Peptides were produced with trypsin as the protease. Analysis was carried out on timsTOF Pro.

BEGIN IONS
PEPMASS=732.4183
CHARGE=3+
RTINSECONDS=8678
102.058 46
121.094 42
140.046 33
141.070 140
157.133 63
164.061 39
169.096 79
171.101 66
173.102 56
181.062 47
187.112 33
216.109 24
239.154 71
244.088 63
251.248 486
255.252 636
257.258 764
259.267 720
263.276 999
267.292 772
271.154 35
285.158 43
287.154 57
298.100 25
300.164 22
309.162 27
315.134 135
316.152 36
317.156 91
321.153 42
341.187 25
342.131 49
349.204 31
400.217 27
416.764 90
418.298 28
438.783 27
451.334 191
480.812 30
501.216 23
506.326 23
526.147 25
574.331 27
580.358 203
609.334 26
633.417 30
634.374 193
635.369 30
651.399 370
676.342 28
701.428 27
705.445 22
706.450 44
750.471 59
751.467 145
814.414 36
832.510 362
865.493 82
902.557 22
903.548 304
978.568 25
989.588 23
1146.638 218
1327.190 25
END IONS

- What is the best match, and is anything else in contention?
  (tmtpro)-ISEVVANEALDVAEK(tmtpro) - 99%

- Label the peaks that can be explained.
  * 580.358 = y2
* 651.399 = y3
* 750.471 = y4
* 865.493 = y5
* 978.568 = y6
* 418.298 = b1
* 634.374 = b3
* 832.510 = b5
* 903.548 = b6
* 1146.638 = b8
* 285.158 = internal-VAN
* 316.152 = internal-SEV

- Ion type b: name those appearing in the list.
  b1, b3, b5, b6 and b8.